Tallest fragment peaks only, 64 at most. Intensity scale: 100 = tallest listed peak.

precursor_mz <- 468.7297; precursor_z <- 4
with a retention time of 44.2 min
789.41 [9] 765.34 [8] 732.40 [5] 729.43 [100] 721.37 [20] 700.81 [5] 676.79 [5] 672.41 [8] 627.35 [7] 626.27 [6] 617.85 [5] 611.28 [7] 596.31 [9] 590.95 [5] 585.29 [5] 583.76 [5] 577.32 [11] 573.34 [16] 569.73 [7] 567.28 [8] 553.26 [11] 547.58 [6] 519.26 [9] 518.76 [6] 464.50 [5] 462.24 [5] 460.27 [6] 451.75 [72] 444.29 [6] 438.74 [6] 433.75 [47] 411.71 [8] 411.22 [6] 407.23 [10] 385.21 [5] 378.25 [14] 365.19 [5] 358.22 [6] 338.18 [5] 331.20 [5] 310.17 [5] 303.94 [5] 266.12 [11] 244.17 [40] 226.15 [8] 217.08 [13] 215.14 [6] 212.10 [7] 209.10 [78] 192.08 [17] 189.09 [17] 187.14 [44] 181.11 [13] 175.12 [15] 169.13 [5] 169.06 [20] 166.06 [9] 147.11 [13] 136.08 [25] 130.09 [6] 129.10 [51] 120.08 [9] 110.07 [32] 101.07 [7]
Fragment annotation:
147.11: y(1)
244.17: y(2)
407.23: y(3)
732.40: y(6)
789.41: y(7)
585.29: y(10)^2+
700.81: y(12)^2+
765.34: y(13)^2+
553.26: y(14)^3+
590.95: y(15)^3+
215.14: b(2)
676.79: b(12)^2+
129.10: y(1)-H2O
130.09: y(1)-NH3
226.15: y(2)-H2O
518.76: y(9)-H2O^2+
519.26: y(9)-NH3^2+
187.14: a(2)
101.07: Q immonium
110.07: H immonium
136.08: Y immonium
Possible sequences:
1. TLKEAC[+57.0215]DQHGPDIYPK - high
PTMs: carbamidomethylation on C6
Explained intensity: 33%
Cleavages seen: 11 of 15
Protein's organism: Mus musculus
Neutral mass: 1870.890 Da

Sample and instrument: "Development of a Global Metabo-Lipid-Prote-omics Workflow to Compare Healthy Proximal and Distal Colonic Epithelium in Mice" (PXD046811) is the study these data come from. Source organism: Mus musculus. Sample details: genotype: wild type; health: healthy. Protease: trypsin. Measured on Q Exactive HF-X (HCD).